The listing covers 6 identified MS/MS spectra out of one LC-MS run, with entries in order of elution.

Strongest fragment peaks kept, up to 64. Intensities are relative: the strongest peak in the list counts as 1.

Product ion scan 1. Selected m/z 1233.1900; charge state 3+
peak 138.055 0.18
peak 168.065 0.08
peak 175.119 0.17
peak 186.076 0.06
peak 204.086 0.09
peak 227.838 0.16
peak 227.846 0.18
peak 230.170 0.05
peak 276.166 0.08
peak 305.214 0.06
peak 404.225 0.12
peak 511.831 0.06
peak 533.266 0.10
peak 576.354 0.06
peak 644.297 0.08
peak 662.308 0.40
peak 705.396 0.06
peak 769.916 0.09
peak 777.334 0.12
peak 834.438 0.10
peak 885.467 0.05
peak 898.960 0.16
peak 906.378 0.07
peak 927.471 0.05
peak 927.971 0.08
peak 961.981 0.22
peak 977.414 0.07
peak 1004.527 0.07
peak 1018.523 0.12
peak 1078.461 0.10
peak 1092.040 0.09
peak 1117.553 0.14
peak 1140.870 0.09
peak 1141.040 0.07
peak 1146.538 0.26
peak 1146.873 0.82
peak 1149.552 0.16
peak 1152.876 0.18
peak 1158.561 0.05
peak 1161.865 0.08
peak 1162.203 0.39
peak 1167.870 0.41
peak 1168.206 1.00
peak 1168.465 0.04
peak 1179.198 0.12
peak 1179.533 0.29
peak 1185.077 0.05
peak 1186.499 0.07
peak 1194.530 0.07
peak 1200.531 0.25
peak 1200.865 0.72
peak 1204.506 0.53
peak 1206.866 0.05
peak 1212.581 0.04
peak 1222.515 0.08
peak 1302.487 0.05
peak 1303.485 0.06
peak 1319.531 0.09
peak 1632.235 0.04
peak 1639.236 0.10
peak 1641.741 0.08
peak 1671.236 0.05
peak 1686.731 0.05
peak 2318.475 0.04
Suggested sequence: (+304.21)-K(+304.21)REEEEEEEGS(+79.97)IM(+15.99)N(+0.98)GS(+79.97)TAEDEEQTR
Certainty: fairly high, 90%
Peak assignments:
peak 138.055 0.18 = ?
peak 168.065 0.08 = ?
peak 175.119 0.17 = y1
peak 186.076 0.06 = ?
peak 204.086 0.09 = ?
peak 227.838 0.16 = ?
peak 227.846 0.18 = ?
peak 230.170 0.05 = ?
peak 276.166 0.08 = y2
peak 305.214 0.06 = tag ion
peak 404.225 0.12 = y3
peak 511.831 0.06 = b3^2
peak 533.266 0.10 = y4
peak 576.354 0.06 = b4^2
peak 644.297 0.08 = y5-H2O
peak 662.308 0.40 = y5
peak 705.396 0.06 = b6^2
peak 769.916 0.09 = b7^2
peak 777.334 0.12 = y6
peak 834.438 0.10 = b8^2
peak 885.467 0.05 = ?
peak 898.960 0.16 = b9^2
peak 906.378 0.07 = y7
peak 927.471 0.05 = b10^2
peak 927.971 0.08 = b10^2 iso1
peak 961.981 0.22 = b11-H3PO4^2
peak 977.414 0.07 = y8
peak 1004.527 0.07 = ?
peak 1018.523 0.12 = b12-H3PO4^2
peak 1078.461 0.10 = y9
peak 1092.040 0.09 = b13-H3PO4^2
peak 1117.553 0.14 = ?
peak 1140.870 0.09 = ?
peak 1141.040 0.07 = ?
peak 1146.538 0.26 = ?
peak 1146.873 0.82 = ?
peak 1149.552 0.16 = b14-H3PO4^2
peak 1152.876 0.18 = ?
peak 1158.561 0.05 = ?
peak 1161.865 0.08 = ?
peak 1162.203 0.39 = ?
peak 1167.870 0.41 = ?
peak 1168.206 1.00 = ?
peak 1168.465 0.04 = ?
peak 1179.198 0.12 = ?
peak 1179.533 0.29 = ?
peak 1185.077 0.05 = ?
peak 1186.499 0.07 = ?
peak 1194.530 0.07 = ?
peak 1200.531 0.25 = precursor-H3PO4^3
peak 1200.865 0.72 = precursor-H3PO4^3 iso1
peak 1204.506 0.53 = y11-H3PO4
peak 1206.866 0.05 = ?
peak 1212.581 0.04 = ?
peak 1222.515 0.08 = ?
peak 1302.487 0.05 = y11
peak 1303.485 0.06 = y11 iso1
peak 1319.531 0.09 = y12-H3PO4
peak 1632.235 0.04 = ?
peak 1639.236 0.10 = ?
peak 1641.741 0.08 = ?
peak 1671.236 0.05 = ?
peak 1686.731 0.05 = ?
peak 2318.475 0.04 = ?

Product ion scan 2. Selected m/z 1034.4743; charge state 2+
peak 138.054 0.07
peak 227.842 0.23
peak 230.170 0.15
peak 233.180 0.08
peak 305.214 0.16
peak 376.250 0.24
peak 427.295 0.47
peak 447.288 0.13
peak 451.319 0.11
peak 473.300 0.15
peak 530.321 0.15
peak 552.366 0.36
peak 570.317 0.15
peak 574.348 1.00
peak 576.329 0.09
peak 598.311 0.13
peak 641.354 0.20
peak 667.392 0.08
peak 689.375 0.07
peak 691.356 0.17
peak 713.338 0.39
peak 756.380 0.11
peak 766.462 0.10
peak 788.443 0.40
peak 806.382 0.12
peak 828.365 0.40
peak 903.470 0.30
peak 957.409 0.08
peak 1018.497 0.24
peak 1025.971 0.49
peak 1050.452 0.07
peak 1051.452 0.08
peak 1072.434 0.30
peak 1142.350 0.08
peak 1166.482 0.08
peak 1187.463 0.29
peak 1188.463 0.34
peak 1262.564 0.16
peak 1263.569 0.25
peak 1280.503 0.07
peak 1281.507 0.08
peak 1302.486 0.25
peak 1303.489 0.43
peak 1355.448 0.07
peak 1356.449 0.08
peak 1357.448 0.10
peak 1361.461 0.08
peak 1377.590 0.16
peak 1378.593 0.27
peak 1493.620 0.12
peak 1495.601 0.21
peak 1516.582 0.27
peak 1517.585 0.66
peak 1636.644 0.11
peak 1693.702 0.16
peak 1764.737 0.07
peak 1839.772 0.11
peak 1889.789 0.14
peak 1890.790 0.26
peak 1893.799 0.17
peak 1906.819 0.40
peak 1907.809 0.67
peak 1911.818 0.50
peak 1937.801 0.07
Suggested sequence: (+304.21)-AAEDDEDDDVDTK(+304.21) plus a sodium ion in place of a proton (+21.982 Da), site not determined
Certainty: fairly high, 90%
Peak assignments:
peak 138.054 0.07 = ?
peak 227.842 0.23 = ?
peak 230.170 0.15 = ?
peak 233.180 0.08 = ?
peak 305.214 0.16 = tag ion
peak 376.250 0.24 = b1
peak 427.295 0.47 = ?
peak 447.288 0.13 = b2
peak 451.319 0.11 = y1
peak 473.300 0.15 = ?
peak 530.321 0.15 = ?
peak 552.366 0.36 = y2
peak 570.317 0.15 = ?
peak 574.348 1.00 = ?
peak 576.329 0.09 = b3
peak 598.311 0.13 = ?
peak 641.354 0.20 = ?
peak 667.392 0.08 = y3
peak 689.375 0.07 = ?
peak 691.356 0.17 = b4
peak 713.338 0.39 = ?
peak 756.380 0.11 = ?
peak 766.462 0.10 = y4
peak 788.443 0.40 = ?
peak 806.382 0.12 = b5
peak 828.365 0.40 = ?
peak 903.470 0.30 = ?
peak 957.409 0.08 = b6
peak 1018.497 0.24 = ?
peak 1025.971 0.49 = ?
peak 1050.452 0.07 = ?
peak 1051.452 0.08 = ?
peak 1072.434 0.30 = b7
peak 1142.350 0.08 = ?
peak 1166.482 0.08 = ?
peak 1187.463 0.29 = b8
peak 1188.463 0.34 = b8 iso1
peak 1262.564 0.16 = y8
peak 1263.569 0.25 = ?
peak 1280.503 0.07 = ?
peak 1281.507 0.08 = ?
peak 1302.486 0.25 = b9
peak 1303.489 0.43 = ?
peak 1355.448 0.07 = ?
peak 1356.449 0.08 = ?
peak 1357.448 0.10 = ?
peak 1361.461 0.08 = ?
peak 1377.590 0.16 = y9
peak 1378.593 0.27 = ?
peak 1493.620 0.12 = ?
peak 1495.601 0.21 = ?
peak 1516.582 0.27 = b11
peak 1517.585 0.66 = ?
peak 1636.644 0.11 = ?
peak 1693.702 0.16 = ?
peak 1764.737 0.07 = ?
peak 1839.772 0.11 = ?
peak 1889.789 0.14 = ?
peak 1890.790 0.26 = ?
peak 1893.799 0.17 = ?
peak 1906.819 0.40 = ?
peak 1907.809 0.67 = ?
peak 1911.818 0.50 = ?
peak 1937.801 0.07 = ?

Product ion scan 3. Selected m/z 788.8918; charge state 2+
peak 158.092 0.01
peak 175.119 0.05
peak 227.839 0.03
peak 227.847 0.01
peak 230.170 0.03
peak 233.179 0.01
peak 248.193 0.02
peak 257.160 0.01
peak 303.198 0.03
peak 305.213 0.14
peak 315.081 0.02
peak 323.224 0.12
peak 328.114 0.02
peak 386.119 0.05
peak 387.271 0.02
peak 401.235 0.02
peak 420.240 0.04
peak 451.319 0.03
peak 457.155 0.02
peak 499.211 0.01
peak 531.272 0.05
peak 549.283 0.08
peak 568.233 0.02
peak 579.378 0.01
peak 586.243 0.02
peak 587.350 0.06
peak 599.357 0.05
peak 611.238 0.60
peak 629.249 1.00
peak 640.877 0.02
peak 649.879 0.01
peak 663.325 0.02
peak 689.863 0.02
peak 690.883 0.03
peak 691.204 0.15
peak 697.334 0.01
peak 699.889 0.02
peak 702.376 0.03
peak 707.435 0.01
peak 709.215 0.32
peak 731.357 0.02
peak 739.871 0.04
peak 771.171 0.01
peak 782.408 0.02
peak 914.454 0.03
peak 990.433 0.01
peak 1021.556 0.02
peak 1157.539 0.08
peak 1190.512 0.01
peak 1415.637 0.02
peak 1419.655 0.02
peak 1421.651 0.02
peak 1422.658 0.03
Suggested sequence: (+304.21)-N(+0.98)GGEPDDAELVR
Certainty: fairly high, 85%
Alternatives: other - very low, 15%
Peak assignments:
peak 158.092 0.01 = y1-NH3
peak 175.119 0.05 = y1
peak 227.839 0.03 = ?
peak 227.847 0.01 = ?
peak 230.170 0.03 = ?
peak 233.179 0.01 = ?
peak 248.193 0.02 = ?
peak 257.160 0.01 = y2-NH3
peak 303.198 0.03 = ?
peak 305.213 0.14 = tag ion
peak 315.081 0.02 = ?
peak 323.224 0.12 = ?
peak 328.114 0.02 = ?
peak 386.119 0.05 = ?
peak 387.271 0.02 = y3
peak 401.235 0.02 = ?
peak 420.240 0.04 = b1
peak 451.319 0.03 = ?
peak 457.155 0.02 = ?
peak 499.211 0.01 = ?
peak 531.272 0.05 = ?
peak 549.283 0.08 = ?
peak 568.233 0.02 = ?
peak 579.378 0.01 = ?
peak 586.243 0.02 = ?
peak 587.350 0.06 = y5
peak 599.357 0.05 = ?
peak 611.238 0.60 = ?
peak 629.249 1.00 = ?
peak 640.877 0.02 = ?
peak 649.879 0.01 = ?
peak 663.325 0.02 = b4
peak 689.863 0.02 = ?
peak 690.883 0.03 = ?
peak 691.204 0.15 = ?
peak 697.334 0.01 = ?
peak 699.889 0.02 = ?
peak 702.376 0.03 = y6
peak 707.435 0.01 = ?
peak 709.215 0.32 = ?
peak 731.357 0.02 = ?
peak 739.871 0.04 = ?
peak 771.171 0.01 = ?
peak 782.408 0.02 = ?
peak 914.454 0.03 = y8
peak 990.433 0.01 = b7
peak 1021.556 0.02 = ?
peak 1157.539 0.08 = y11
peak 1190.512 0.01 = b9
peak 1415.637 0.02 = ?
peak 1419.655 0.02 = ?
peak 1421.651 0.02 = ?
peak 1422.658 0.03 = ?

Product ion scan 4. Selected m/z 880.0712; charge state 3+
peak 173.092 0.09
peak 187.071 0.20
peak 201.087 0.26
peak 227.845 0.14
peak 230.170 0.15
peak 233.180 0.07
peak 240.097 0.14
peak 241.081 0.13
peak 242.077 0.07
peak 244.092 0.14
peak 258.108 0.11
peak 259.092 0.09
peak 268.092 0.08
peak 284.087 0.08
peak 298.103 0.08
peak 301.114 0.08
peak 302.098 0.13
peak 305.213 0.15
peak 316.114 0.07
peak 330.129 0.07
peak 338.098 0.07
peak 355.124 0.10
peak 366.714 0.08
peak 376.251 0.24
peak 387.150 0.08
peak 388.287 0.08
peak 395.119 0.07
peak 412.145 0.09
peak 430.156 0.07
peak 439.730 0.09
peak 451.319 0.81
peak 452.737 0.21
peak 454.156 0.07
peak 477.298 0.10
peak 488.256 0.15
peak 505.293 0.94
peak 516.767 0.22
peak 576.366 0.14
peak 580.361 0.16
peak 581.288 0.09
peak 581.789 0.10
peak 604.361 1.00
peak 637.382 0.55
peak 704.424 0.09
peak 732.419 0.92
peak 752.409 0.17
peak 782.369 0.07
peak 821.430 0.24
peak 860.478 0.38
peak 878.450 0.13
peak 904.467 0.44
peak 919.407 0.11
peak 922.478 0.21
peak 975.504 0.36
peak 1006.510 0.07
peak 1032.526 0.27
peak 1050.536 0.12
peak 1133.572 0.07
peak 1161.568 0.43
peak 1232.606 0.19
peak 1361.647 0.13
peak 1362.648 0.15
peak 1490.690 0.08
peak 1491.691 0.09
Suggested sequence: (+304.21)-AEVQQDGEAEEGATS(+79.97)DGEK(+304.21)
Certainty: high, 98%
Peak assignments:
peak 173.092 0.09 = internal-AT
peak 187.071 0.20 = internal-GE
peak 201.087 0.26 = internal-EA
peak 227.845 0.14 = ?
peak 230.170 0.15 = ?
peak 233.180 0.07 = ?
peak 240.097 0.14 = internal-GEA-H2O
peak 241.081 0.13 = internal-EE-H2O
peak 242.077 0.07 = ?
peak 244.092 0.14 = internal-QD
peak 258.108 0.11 = internal-GEA
peak 259.092 0.09 = internal-EE
peak 268.092 0.08 = ?
peak 284.087 0.08 = internal-DGE-H2O
peak 298.103 0.08 = internal-EEG-H2O
peak 301.114 0.08 = internal-QDG
peak 302.098 0.13 = internal-DGE
peak 305.213 0.15 = tag ion
peak 316.114 0.07 = internal-EEG
peak 330.129 0.07 = internal-EAE
peak 338.098 0.07 = ?
peak 355.124 0.10 = ?
peak 366.714 0.08 = ?
peak 376.251 0.24 = b1
peak 387.150 0.08 = internal-GEAE
peak 388.287 0.08 = ?
peak 395.119 0.07 = ?
peak 412.145 0.09 = ?
peak 430.156 0.07 = internal-QDGE
peak 439.730 0.09 = ?
peak 451.319 0.81 = y1
peak 452.737 0.21 = ?
peak 454.156 0.07 = ?
peak 477.298 0.10 = a2
peak 488.256 0.15 = ?
peak 505.293 0.94 = b2
peak 516.767 0.22 = ?
peak 576.366 0.14 = a3
peak 580.361 0.16 = y2
peak 581.288 0.09 = ?
peak 581.789 0.10 = ?
peak 604.361 1.00 = b3
peak 637.382 0.55 = y3
peak 704.424 0.09 = a4
peak 732.419 0.92 = b4
peak 752.409 0.17 = y4
peak 782.369 0.07 = ?
peak 821.430 0.24 = y5-H3PO4
peak 860.478 0.38 = b5
peak 878.450 0.13 = ?
peak 904.467 0.44 = ?
peak 919.407 0.11 = y5
peak 922.478 0.21 = y6-H3PO4
peak 975.504 0.36 = b6
peak 1006.510 0.07 = ?
peak 1032.526 0.27 = b7
peak 1050.536 0.12 = y8-H3PO4
peak 1133.572 0.07 = a8
peak 1161.568 0.43 = b8
peak 1232.606 0.19 = b9
peak 1361.647 0.13 = b10
peak 1362.648 0.15 = b10 iso1
peak 1490.690 0.08 = b11
peak 1491.691 0.09 = b11 iso1

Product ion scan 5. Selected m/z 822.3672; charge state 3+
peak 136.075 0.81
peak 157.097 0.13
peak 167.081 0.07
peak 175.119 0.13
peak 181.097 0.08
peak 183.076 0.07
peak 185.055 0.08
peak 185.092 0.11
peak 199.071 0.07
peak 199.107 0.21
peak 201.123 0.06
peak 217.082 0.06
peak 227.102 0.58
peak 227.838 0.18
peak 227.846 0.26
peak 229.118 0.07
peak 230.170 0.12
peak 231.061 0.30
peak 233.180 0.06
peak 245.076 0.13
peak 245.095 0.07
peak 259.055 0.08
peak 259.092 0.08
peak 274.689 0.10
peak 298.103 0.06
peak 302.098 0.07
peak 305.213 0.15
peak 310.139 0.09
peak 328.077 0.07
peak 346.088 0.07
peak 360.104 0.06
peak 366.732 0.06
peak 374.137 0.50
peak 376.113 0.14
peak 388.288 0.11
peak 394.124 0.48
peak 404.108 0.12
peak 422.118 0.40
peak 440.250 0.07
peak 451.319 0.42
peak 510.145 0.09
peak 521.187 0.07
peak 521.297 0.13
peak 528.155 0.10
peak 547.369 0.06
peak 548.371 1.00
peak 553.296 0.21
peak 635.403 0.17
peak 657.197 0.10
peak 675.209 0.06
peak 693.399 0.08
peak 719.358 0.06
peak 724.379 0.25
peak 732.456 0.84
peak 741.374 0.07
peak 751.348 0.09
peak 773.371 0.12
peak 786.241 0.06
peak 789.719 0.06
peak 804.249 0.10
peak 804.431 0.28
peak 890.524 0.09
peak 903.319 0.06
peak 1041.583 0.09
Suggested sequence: EADDDEEVDDNIPEM(+15.99)PSPK(+304.21)
Certainty: high, 99%
Peak assignments:
peak 136.075 0.81 = ?
peak 157.097 0.13 = ?
peak 167.081 0.07 = ?
peak 175.119 0.13 = ?
peak 181.097 0.08 = ?
peak 183.076 0.07 = b2-H2O
peak 185.055 0.08 = ?
peak 185.092 0.11 = ?
peak 199.071 0.07 = ?
peak 199.107 0.21 = ?
peak 201.123 0.06 = ?
peak 217.082 0.06 = ?
peak 227.102 0.58 = ?
peak 227.838 0.18 = ?
peak 227.846 0.26 = ?
peak 229.118 0.07 = ?
peak 230.170 0.12 = ?
peak 231.061 0.30 = ?
peak 233.180 0.06 = ?
peak 245.076 0.13 = ?
peak 245.095 0.07 = ?
peak 259.055 0.08 = ?
peak 259.092 0.08 = ?
peak 274.689 0.10 = y2^2
peak 298.103 0.06 = b3-H2O
peak 302.098 0.07 = internal-ADD
peak 305.213 0.15 = tag ion
peak 310.139 0.09 = ?
peak 328.077 0.07 = ?
peak 346.088 0.07 = internal-DDD
peak 360.104 0.06 = internal-DDE
peak 366.732 0.06 = y4^2
peak 374.137 0.50 = internal-PEM(+15.99)
peak 376.113 0.14 = ?
peak 388.288 0.11 = ?
peak 394.124 0.48 = ?
peak 404.108 0.12 = ?
peak 422.118 0.40 = ?
peak 440.250 0.07 = y5^2
peak 451.319 0.42 = y1
peak 510.145 0.09 = ?
peak 521.187 0.07 = ?
peak 521.297 0.13 = y7-CH4SO^2
peak 528.155 0.10 = b5-H2O
peak 547.369 0.06 = ?
peak 548.371 1.00 = y2
peak 553.296 0.21 = y7^2
peak 635.403 0.17 = y3
peak 657.197 0.10 = b6-H2O
peak 675.209 0.06 = b6
peak 693.399 0.08 = ?
peak 719.358 0.06 = ?
peak 724.379 0.25 = y10^2
peak 732.456 0.84 = y4
peak 741.374 0.07 = ?
peak 751.348 0.09 = ?
peak 773.371 0.12 = y11-NH3^2
peak 786.241 0.06 = b7-H2O
peak 789.719 0.06 = ?
peak 804.249 0.10 = b7
peak 804.431 0.28 = ?
peak 890.524 0.09 = ?
peak 903.319 0.06 = b8
peak 1041.583 0.09 = y7-CH4SO

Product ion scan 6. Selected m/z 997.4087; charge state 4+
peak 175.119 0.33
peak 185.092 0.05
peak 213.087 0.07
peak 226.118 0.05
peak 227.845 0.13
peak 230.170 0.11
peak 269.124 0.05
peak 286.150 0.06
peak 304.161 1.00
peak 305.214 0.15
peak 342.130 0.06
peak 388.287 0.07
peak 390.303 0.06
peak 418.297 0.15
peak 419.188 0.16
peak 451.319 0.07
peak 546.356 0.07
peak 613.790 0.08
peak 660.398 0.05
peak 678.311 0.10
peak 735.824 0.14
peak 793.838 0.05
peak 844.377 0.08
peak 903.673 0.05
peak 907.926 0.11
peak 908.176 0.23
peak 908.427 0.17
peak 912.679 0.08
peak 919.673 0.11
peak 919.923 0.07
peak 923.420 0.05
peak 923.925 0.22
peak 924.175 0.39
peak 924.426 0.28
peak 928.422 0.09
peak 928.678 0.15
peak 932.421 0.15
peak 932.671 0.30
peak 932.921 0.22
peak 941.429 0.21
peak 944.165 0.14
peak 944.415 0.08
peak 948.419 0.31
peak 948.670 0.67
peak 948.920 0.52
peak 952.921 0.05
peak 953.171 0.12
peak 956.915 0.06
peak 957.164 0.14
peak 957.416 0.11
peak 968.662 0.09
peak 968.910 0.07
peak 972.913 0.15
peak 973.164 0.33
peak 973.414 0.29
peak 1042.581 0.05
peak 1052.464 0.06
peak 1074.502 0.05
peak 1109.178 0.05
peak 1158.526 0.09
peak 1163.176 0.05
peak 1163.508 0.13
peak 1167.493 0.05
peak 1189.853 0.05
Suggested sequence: (+304.21)-LQNS(+79.97)DDDEK(+304.21)M(+15.99)QNT(+79.97)DDEERPQLS(+79.97)DDER
Certainty: fairly high, 85%
Alternatives: other - very low, 15%
Peak assignments:
peak 175.119 0.33 = y1
peak 185.092 0.05 = ?
peak 213.087 0.07 = ?
peak 226.118 0.05 = ?
peak 227.845 0.13 = ?
peak 230.170 0.11 = ?
peak 269.124 0.05 = ?
peak 286.150 0.06 = y2-H2O
peak 304.161 1.00 = y2
peak 305.214 0.15 = tag ion
peak 342.130 0.06 = ?
peak 388.287 0.07 = ?
peak 390.303 0.06 = a1
peak 418.297 0.15 = b1
peak 419.188 0.16 = y3
peak 451.319 0.07 = ?
peak 546.356 0.07 = b2
peak 613.790 0.08 = y10-H3PO4^2
peak 660.398 0.05 = b3
peak 678.311 0.10 = y11-H3PO4^2
peak 735.824 0.14 = y12-H3PO4^2
peak 793.838 0.05 = ?
peak 844.377 0.08 = y7-H3PO4
peak 903.673 0.05 = ?
peak 907.926 0.11 = ?
peak 908.176 0.23 = ?
peak 908.427 0.17 = ?
peak 912.679 0.08 = ?
peak 919.673 0.11 = ?
peak 919.923 0.07 = ?
peak 923.420 0.05 = ?
peak 923.925 0.22 = ?
peak 924.175 0.39 = ?
peak 924.426 0.28 = ?
peak 928.422 0.09 = ?
peak 928.678 0.15 = ?
peak 932.421 0.15 = b10-NH3^2
peak 932.671 0.30 = ?
peak 932.921 0.22 = b10-NH3^2 iso1
peak 941.429 0.21 = y8-H3PO4
peak 944.165 0.14 = ?
peak 944.415 0.08 = ?
peak 948.419 0.31 = ?
peak 948.670 0.67 = ?
peak 948.920 0.52 = ?
peak 952.921 0.05 = ?
peak 953.171 0.12 = ?
peak 956.915 0.06 = ?
peak 957.164 0.14 = ?
peak 957.416 0.11 = ?
peak 968.662 0.09 = ?
peak 968.910 0.07 = ?
peak 972.913 0.15 = precursor-H3PO4^4
peak 973.164 0.33 = precursor-H3PO4^4 iso1
peak 973.414 0.29 = precursor-H3PO4^4 iso2
peak 1042.581 0.05 = ?
peak 1052.464 0.06 = ?
peak 1074.502 0.05 = b7-H3PO4
peak 1109.178 0.05 = ?
peak 1158.526 0.09 = ?
peak 1163.176 0.05 = ?
peak 1163.508 0.13 = ?
peak 1167.493 0.05 = ?
peak 1189.853 0.05 = ?

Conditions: Sampled organism(s): Homo sapiens. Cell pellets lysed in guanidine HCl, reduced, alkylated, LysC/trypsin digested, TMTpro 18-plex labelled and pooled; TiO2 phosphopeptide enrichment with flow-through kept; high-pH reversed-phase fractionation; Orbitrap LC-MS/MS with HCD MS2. Experimental condition: method: TMTpro 18-plex, Orbitrap HCD MS2. Proteolysis was carried out with trypsin. Method used for fragmentation: HCD.